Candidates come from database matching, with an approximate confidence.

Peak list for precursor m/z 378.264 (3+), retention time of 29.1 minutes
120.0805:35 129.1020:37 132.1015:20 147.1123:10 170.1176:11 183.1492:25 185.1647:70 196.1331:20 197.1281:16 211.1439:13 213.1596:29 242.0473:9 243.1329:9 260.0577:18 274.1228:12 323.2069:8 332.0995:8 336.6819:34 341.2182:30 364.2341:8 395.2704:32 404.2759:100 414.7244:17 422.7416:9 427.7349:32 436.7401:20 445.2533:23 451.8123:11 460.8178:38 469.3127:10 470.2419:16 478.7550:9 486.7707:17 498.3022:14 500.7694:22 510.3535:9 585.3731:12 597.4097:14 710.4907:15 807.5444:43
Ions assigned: 147.1123: y1, 341.2182: y3, 469.3127: y4, 597.4097: y5, 710.4907: y6, 807.5444: y7, 404.2759: y7^2, 460.8178: y8^2, 510.3535: y9^2, 213.1596: b2, 129.1020: y1-18, 323.2069: y3-18, 185.1647: a2, 183.1492: LP-28 internal, 211.1439: LP internal
Best candidate: IVLPLKKPPK
Assignment confidence: confident
Formula: C56H101N13O11
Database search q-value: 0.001

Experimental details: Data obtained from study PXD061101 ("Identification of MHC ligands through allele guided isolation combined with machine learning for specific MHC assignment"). The origin of the sample is Homo sapiens. Conditions of this sample: strain: LP-1; material: cell line MHC class I immunopeptides; extract: sequential acetonitrile elution (mix). No enzymatic digestion preceded the measurement of these peptides. The instrument was Q Exactive, and the fragmentation method was HCD.